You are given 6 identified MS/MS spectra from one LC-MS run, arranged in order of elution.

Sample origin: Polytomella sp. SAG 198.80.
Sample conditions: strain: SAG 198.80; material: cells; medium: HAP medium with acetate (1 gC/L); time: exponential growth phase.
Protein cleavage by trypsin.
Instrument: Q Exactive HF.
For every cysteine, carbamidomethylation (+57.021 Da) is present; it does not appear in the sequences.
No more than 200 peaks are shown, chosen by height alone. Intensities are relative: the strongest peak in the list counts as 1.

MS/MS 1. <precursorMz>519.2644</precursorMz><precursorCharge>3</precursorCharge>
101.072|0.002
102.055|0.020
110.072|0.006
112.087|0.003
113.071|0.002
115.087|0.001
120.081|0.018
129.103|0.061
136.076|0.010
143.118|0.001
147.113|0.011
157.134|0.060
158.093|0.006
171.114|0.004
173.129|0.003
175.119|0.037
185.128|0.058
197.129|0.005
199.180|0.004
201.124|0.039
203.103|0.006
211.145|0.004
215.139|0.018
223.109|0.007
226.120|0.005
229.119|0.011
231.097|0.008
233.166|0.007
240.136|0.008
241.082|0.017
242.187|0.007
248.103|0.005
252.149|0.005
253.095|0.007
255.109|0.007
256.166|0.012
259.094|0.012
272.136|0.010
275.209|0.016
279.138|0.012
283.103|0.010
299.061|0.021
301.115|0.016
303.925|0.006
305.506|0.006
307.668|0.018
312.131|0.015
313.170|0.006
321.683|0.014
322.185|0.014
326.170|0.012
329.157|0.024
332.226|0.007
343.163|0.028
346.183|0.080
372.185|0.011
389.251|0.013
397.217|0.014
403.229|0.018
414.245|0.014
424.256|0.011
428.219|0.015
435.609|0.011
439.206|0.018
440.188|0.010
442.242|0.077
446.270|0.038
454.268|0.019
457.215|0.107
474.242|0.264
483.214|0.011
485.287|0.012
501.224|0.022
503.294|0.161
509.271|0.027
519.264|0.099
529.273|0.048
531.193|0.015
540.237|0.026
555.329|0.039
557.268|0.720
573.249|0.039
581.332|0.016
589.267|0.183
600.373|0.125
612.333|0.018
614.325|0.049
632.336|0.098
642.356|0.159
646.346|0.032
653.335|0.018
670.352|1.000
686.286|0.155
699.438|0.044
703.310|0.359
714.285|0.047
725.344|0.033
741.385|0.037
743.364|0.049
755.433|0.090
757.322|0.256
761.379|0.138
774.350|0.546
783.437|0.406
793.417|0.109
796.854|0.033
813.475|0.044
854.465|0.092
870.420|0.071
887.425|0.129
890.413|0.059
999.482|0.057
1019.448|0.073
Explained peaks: 101.07 is imm. Q | 102.06 is imm. E | 112.09 is imm. R-NH3 | 158.09 is y1-NH3 | 175.12 is y1 | 272.14 is y2-NH3 | 301.12 is internal AND | 329.16 is y3-NH3 | 346.18 is y3 | 442.24 is internal GRVE | 457.22 is y4-NH3 | 474.24 is y4 | 589.27 is y5 | 686.29 is y6-NH3 | 703.31 is y6 | 757.32 is y7-NH3 | 774.35 is y7 | 887.43 is y8
Top candidate: NGRVEIIANDQGNR
P(correct): 0.98
Other possibilities: none close
Monoisotopic mass: 1554.7863 Da
Explained intensity: 32%
Backbone bonds with an ion: 7 of 13
Source protein: Uncharacterized protein (PPAR00522_LOCUS9605, A0A7S0UZ16)
Neutral mass: 1554.771 Da

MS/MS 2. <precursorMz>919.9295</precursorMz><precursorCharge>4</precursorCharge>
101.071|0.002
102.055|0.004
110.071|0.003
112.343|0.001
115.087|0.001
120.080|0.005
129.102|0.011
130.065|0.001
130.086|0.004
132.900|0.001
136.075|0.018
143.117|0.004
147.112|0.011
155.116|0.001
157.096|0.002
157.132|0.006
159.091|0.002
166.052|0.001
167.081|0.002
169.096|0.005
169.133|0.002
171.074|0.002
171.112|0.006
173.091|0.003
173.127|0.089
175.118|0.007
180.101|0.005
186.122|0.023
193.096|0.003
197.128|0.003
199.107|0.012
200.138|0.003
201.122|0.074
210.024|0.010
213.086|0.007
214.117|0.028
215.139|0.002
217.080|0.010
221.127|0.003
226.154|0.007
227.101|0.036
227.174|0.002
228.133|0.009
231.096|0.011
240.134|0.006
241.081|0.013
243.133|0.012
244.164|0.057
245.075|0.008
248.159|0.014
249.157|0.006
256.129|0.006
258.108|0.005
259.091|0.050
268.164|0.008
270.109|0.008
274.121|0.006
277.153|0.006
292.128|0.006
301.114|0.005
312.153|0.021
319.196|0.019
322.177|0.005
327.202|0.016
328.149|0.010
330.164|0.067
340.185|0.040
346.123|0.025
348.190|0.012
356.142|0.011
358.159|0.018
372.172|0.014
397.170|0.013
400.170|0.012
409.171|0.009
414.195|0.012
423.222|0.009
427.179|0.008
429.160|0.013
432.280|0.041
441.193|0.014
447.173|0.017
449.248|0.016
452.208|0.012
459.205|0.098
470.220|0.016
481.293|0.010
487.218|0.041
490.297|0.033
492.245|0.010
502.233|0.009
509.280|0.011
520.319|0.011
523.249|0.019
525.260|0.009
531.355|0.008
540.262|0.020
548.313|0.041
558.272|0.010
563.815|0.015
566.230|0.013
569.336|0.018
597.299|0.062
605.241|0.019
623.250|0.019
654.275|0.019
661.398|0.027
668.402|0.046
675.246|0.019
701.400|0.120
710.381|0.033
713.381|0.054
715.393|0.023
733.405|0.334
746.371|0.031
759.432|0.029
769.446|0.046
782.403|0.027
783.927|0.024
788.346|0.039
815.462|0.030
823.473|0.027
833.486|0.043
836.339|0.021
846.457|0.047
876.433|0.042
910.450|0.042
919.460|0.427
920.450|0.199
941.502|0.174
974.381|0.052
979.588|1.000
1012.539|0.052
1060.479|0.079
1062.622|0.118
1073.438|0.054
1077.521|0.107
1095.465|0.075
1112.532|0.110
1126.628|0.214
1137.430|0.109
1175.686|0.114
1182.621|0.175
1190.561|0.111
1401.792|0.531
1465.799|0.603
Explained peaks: 101.07 is imm. Q | 102.06 is imm. E | 110.07 is imm. H | 120.08 is imm. F | 129.10 is y1-H2O | 130.09 is y1-NH3 | 136.08 is imm. Y | 147.11 is y1 | 157.10 is internal VG | 171.11 is internal TP-CO | 173.09 is internal AT | 173.13 is a2 | 197.13 is internal LT-H2O | 199.11 is internal TP | 201.12 is b2 | 213.09 is internal ET-H2O | 215.14 is internal LT | 217.08 is internal TD | 227.10 is internal PE | 228.13 is internal VGA | 231.10 is internal ET | 241.08 is internal EE-H2O | 243.13 is internal LE | 245.08 is internal DE | 248.16 is y2 | 259.09 is internal EE | 292.13 is internal GYA | 301.11 is internal GDQ | 312.15 is b3-H2O | 319.20 is y3 | 322.18 is internal PEL-H2O | 327.20 is y9(3+) | 328.15 is internal ETP | 330.16 is b3 | 340.19 is internal PEL | 346.12 is internal TDE | 358.16 is internal EEV | 372.17 is internal LEE | 432.28 is y4 | 441.19 is b4-H2O | 447.17 is internal TDET | 449.25 is internal PLTH | 459.21 is b4 | 481.29 is y9-H2O(2+) | 487.22 is internal PELM(ox) | 490.30 is y9(2+) | 540.26 is b5-H2O | 548.31 is internal PLTHV | 558.27 is b5 | 563.82 is y10(2+) | 661.40 is internal PLTHVL | 668.40 is y6 | 701.40 is y13-CH4SO(2+) | 733.41 is y13(2+) | 769.45 is y7 | 783.93 is y14(2+) | 979.59 is y9 | 1062.62 is y10-CH4SO | 1126.63 is y10 | 1401.79 is y13-CH4SO | 1465.80 is y13
Top candidate: SLEEVGAGDQGHM(ox)FGYATDETPELM(ox)PLTHVLATK
P(correct): 0.90
Other possibilities: none close
Monoisotopic mass: 3675.7073 Da
Explained intensity: 58%
Backbone bonds with an ion: 14 of 33
Source protein: S-adenosylmethionine synthase (PPAR00522_LOCUS7771, A0A7S0YBR9)
Neutral mass: 3675.689 Da

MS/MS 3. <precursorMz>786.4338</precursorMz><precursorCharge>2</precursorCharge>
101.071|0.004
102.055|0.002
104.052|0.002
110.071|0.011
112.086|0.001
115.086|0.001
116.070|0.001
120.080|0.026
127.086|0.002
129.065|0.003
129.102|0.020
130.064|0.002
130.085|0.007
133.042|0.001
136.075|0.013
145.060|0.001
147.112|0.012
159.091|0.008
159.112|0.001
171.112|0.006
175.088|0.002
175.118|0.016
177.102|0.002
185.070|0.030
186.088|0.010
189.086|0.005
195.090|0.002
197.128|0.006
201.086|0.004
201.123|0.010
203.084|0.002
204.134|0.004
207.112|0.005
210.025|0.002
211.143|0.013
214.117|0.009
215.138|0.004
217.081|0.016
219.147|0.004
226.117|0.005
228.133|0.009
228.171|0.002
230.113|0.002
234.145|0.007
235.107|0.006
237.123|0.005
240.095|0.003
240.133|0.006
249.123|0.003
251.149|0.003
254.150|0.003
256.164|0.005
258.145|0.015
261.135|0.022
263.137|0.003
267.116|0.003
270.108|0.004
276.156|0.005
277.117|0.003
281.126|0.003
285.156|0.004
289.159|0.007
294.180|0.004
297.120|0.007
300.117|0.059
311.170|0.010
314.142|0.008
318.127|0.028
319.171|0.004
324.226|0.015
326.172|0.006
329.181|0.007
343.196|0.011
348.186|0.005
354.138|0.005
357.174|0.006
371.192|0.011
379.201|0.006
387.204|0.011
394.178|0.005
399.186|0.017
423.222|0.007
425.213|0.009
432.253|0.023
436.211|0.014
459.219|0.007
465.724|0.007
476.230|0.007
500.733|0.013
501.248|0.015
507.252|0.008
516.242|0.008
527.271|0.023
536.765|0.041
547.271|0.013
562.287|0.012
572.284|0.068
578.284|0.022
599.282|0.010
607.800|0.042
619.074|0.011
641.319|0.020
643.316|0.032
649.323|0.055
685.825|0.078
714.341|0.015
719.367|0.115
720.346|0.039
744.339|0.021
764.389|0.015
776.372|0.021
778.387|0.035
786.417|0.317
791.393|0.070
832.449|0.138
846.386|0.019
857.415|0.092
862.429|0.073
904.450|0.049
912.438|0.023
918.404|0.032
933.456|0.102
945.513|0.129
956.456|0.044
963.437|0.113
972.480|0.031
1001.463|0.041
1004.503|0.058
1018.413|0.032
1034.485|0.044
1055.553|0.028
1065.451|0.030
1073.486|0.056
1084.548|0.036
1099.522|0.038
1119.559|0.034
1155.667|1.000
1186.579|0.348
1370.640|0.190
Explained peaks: 102.06 is imm. E | 112.09 is imm. R-NH3 | 175.12 is y1 | 189.09 is a2 | 217.08 is b2 | 240.13 is internal VAS-H2O | 258.15 is internal VAS | 300.12 is b3-H2O | 318.13 is b3 | 324.23 is internal PLL | 399.19 is b4-H2O | 432.25 is y4 | 719.37 is y7 | 832.45 is y8 | 1155.67 is y11
Top candidate: SETVPLLIATDVASR
P(correct): 0.95
Other possibilities: none close
Monoisotopic mass: 1570.8566 Da
Explained intensity: 32%
Backbone bonds with an ion: 7 of 14
Source protein: RNA helicase (PPAR00522_LOCUS17173, A0A7S0YMY8)
Neutral mass: 1570.853 Da

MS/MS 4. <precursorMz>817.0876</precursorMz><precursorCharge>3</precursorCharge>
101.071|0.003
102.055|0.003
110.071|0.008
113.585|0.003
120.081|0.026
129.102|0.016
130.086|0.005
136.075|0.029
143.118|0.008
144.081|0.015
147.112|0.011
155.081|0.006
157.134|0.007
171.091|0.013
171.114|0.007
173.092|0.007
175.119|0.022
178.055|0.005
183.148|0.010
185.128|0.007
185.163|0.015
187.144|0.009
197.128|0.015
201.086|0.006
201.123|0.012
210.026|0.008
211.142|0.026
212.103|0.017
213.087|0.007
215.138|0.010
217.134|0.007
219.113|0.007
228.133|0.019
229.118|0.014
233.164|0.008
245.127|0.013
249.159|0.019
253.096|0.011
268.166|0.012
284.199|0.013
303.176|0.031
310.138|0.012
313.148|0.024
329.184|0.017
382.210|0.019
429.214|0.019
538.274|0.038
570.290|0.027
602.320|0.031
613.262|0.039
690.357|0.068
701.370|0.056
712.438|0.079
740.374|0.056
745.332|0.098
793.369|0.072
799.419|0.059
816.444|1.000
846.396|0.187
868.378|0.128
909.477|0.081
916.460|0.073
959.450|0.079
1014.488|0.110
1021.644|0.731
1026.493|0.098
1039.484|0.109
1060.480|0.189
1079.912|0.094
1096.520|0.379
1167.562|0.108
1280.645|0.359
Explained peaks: 110.07 is imm. H | 175.12 is y1 | 212.10 is b3-H2O | 228.13 is internal GAV | 313.15 is b4-H2O | 690.36 is y17(2+) | 745.33 is y11 | 959.45 is y13 | 1096.52 is y14 | 1167.56 is y15 | 1280.65 is y16
Top candidate: GTATLDGAAIAGAVLAHLTGGGGGGGGGGR
P(correct): 0.90
Other possibilities: none close
Monoisotopic mass: 2448.2469 Da
Explained intensity: 24%
Backbone bonds with an ion: 7 of 29
Source protein: DNA mismatch repair proteins mutS family domain-containing protein (PPAR00522_LOCUS19065, A0A7S0VJ98)
Neutral mass: 2448.241 Da

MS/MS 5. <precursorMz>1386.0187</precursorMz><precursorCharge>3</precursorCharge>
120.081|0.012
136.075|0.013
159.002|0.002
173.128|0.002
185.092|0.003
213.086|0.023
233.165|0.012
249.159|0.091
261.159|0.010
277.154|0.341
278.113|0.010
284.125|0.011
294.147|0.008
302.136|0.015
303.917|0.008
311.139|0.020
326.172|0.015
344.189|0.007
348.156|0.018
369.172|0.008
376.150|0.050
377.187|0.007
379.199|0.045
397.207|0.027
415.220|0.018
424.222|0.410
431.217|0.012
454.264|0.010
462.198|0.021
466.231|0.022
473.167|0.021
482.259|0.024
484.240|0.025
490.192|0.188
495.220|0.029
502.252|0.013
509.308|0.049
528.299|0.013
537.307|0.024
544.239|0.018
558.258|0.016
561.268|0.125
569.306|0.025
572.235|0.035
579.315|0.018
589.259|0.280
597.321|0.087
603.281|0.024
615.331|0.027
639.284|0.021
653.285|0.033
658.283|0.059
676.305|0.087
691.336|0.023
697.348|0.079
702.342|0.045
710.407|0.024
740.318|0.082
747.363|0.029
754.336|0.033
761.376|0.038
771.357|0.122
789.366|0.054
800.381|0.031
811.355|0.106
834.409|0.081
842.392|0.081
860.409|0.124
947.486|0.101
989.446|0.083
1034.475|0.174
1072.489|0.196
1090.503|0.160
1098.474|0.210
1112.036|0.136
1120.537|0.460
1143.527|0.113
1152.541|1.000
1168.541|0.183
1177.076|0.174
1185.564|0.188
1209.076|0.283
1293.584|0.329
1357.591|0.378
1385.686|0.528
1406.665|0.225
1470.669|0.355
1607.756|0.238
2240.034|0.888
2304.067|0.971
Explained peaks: 120.08 is imm. F | 136.08 is imm. Y | 185.09 is internal PD-CO | 213.09 is internal PD | 233.17 is internal FL-CO | 249.16 is a2 | 261.16 is internal FL | 277.15 is b2 | 278.11 is internal YN | 284.13 is internal AET-H2O | 294.15 is y2 | 302.14 is internal AET | 311.14 is internal YF | 326.17 is internal LPD | 344.19 is y3-CH4SO | 376.15 is internal PDY | 415.22 is internal LAET | 424.22 is b3 | 462.20 is y9-NH3(2+) | 482.26 is internal PAAEL | 490.19 is internal PDYN | 495.22 is y4 | 509.31 is a4 | 537.31 is b4 | 589.26 is internal PDYNV | 653.29 is y6 | 740.32 is y7 | 747.36 is y8-CH4SO | 811.36 is y8 | 1034.48 is y11-CH4SO | 1098.47 is y11 | 1120.54 is y23-CH4SO(2+) | 1143.53 is y23-H2O(2+) | 1152.54 is y23(2+) | 1177.08 is y24-CH4SO(2+) | 1209.08 is y24(2+) | 1293.58 is y14-CH4SO | 1357.59 is y14 | 1406.67 is y15-CH4SO | 1470.67 is y15 | 1607.76 is y16 | 2304.07 is y23
Top candidate: LYFLPDYNVSLAETIIPAAELSQHISTAGTEASGTSNM(ox)K
P(correct): 0.90
Other possibilities: none close
Monoisotopic mass: 4155.0358 Da
Explained intensity: 63%
Backbone bonds with an ion: 14 of 38
Source protein: Alpha-1,4 glucan phosphorylase (PPAR00522_LOCUS10682, A0A7S0V133)
Neutral mass: 4155.034 Da

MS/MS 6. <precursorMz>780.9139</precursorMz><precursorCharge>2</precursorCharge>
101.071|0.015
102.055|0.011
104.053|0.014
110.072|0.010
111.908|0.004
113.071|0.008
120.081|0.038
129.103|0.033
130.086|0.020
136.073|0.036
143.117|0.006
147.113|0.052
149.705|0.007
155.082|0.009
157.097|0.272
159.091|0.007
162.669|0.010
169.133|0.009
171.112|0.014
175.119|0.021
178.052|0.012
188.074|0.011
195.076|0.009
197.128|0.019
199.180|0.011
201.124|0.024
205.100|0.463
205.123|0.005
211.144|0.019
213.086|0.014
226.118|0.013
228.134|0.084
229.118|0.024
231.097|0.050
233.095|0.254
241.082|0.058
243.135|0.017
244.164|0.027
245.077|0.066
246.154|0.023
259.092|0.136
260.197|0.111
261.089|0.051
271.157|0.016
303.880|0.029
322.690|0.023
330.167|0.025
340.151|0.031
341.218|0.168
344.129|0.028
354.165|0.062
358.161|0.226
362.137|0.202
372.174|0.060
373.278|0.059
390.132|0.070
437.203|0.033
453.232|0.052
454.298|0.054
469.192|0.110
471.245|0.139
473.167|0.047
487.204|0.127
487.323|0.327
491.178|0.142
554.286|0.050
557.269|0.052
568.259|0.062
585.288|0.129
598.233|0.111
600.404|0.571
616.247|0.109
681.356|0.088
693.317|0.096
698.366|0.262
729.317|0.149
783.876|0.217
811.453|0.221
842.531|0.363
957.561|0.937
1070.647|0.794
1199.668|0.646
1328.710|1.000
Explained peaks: 102.06 is imm. E | 104.05 is imm. M | 129.10 is y1-H2O | 130.09 is y1-NH3 | 147.11 is y1 | 201.12 is internal LD-CO | 205.10 is a2 | 228.13 is internal LN | 229.12 is internal LD | 231.10 is internal EE-CO | 233.10 is b2 | 241.08 is internal EE-H2O | 243.14 is internal EL | 245.08 is internal DE | 259.09 is internal EE | 260.20 is y2 | 261.09 is internal ME | 340.15 is internal ELD-H2O | 341.22 is internal ILN | 344.13 is b3-H2O | 354.17 is internal EEL-H2O | 358.16 is internal ELD | 362.14 is b3 | 372.17 is internal EEL | 373.28 is y3 | 390.13 is internal MEE | 454.30 is internal ILNI | 471.25 is internal LDEI | 473.17 is b4-H2O | 487.20 is internal EELD | 487.32 is y4 | 491.18 is b4 | 600.40 is y5 | 842.53 is y7 | 957.56 is y8 | 1070.65 is y9 | 1199.67 is y10 | 1328.71 is y11
Top candidate: TMEELDEILNILK
P(correct): 0.99
Other possibilities: none close
Monoisotopic mass: 1559.8117 Da
Explained intensity: 75%
Backbone bonds with an ion: 10 of 12
Source protein: Nicotinate-nucleotide pyrophosphorylase [carboxylating] (PPAR00522_LOCUS2048, A0A7S0USH4)
Neutral mass: 1559.813 Da